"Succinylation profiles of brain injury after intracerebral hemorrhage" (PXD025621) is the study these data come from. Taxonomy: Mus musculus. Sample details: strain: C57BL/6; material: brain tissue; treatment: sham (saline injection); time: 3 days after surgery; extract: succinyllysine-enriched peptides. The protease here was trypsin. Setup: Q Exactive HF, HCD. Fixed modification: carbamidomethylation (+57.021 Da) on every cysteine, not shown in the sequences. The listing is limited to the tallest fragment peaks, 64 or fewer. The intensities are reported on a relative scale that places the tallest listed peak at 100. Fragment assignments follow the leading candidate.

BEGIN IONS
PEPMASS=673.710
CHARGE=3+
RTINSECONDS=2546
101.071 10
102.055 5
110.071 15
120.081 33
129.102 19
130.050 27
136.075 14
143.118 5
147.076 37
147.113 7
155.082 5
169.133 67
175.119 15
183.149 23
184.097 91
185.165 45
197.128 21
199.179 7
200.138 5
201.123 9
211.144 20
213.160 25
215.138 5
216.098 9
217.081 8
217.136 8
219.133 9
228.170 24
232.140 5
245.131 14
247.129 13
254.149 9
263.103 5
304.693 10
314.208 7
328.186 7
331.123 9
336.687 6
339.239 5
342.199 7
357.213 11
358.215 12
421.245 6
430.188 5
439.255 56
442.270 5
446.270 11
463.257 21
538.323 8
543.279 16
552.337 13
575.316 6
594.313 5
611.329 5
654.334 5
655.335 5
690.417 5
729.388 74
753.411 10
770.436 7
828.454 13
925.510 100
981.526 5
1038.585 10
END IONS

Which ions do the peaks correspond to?
102.055: imm(E) | 175.119: y1 | 185.165: a2 | 213.160: b2 | 216.098: int SGA | 232.140: y2 | 254.149: int PVG | 328.186: b3 | 331.123: int DSGA | 336.687: y6++ | 439.255: int PIK[Succinyl] | 446.270: y4 | 463.257: y9++ | 538.323: int K[Succinyl]IPV | 543.279: b6 | 552.337: int PIK[Succinyl]I | 575.316: y5 | 655.335: y6-NH3 | 729.388: y7 | 753.411: b8 | 828.454: y8 | 925.510: y9 | 981.526: b9 | 1038.585: y10

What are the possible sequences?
{"VLDSGAPIK[Succinyl]IPVGPETLGR": "99%"}

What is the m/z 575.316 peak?
The peak at m/z 575.316 is assigned to y5, which represents the last 5 residues (ETLGR), charge 1+.

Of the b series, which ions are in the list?
b2, b3, b6, b8 and b9.

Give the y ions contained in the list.
y1, y2, y4, y5, y6, y7, y8, y9 and y10.

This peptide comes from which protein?
ATP synthase F(1) complex catalytic subunit beta, mitochondrial (Atp5f1b, P56480), residues 125 to 143.